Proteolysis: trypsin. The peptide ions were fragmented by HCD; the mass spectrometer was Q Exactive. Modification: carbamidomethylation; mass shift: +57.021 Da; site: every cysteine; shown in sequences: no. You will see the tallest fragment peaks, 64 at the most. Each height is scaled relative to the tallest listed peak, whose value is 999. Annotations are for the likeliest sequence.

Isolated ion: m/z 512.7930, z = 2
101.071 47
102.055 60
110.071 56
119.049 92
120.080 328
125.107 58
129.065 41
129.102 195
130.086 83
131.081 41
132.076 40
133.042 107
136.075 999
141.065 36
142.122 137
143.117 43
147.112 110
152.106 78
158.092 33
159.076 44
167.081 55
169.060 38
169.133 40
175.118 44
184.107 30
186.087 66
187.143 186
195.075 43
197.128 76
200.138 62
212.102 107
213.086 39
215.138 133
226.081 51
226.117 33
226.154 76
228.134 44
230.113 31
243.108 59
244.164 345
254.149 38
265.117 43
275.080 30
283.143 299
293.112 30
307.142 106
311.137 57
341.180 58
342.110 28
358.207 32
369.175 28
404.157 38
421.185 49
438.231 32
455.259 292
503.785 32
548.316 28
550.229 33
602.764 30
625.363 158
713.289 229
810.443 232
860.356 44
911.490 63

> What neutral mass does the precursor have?
That works out to 1023.571 Da: (m/z − 1.00728) × 2.

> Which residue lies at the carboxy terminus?
That is lysine (K).

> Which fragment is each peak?
- y1 +K, 147.112
- y2 +P, 244.164
- y3 +N, 358.207
- y4 +P, 455.259
- y6 +GL, 625.363
- y8 +GQ, 810.443
- y9 +T, 911.490
- b2 +LT, 215.138
- y1-H2O, 129.102
- y1-NH3, 130.086
- y2-H2O, 226.154
- y3-NH3, 341.180
- y4-NH3, 438.231
- b2-H2O, 197.128
- b3-H2O, 254.149
- a2, 187.143
- prec-H2O^2+, 503.785
- int. GQG, 243.108
- Imm-Q, 101.071

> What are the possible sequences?
LTGQGLPNPK, probability 99%
Looks chimeric with: YFYENCK (2+), giving y2 307.142, b2 311.137, y3 421.185, y4 550.229, y5 713.289, y6 860.356